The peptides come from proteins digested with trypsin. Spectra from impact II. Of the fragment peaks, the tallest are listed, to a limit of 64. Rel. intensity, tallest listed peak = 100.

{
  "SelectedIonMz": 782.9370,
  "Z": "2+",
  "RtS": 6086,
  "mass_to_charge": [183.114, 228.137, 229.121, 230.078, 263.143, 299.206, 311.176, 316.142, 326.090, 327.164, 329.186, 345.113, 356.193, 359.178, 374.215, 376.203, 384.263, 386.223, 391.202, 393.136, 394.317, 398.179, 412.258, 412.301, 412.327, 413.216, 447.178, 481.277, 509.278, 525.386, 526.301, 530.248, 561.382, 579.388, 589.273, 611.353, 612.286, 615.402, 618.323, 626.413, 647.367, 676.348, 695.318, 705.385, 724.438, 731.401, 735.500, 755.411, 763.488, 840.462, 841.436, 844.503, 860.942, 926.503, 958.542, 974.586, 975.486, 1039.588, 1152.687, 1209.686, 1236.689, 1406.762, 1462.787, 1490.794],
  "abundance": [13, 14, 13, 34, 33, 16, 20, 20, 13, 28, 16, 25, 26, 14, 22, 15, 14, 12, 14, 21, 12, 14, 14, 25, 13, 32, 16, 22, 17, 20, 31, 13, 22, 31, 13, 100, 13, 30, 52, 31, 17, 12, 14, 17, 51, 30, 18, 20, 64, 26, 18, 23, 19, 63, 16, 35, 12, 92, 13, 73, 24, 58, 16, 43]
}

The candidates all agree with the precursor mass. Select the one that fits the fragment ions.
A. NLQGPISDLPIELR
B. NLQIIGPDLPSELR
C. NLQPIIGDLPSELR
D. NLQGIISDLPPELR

Best fit: D

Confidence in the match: firm, 99%
Labelled peaks: 611.353 is y5, 724.438 is y6 +L, 926.503 is y8 +SD, 1039.588 is y9 +I, 1209.686 is y11 +GI, 228.137 is b2 +NL, 356.193 is b3 +Q, 413.216 is b4 +G, 526.301 is b5 +I, 841.436 is b8 +ISD, 509.278 is b5-NH3, 412.258 is int(LQGI)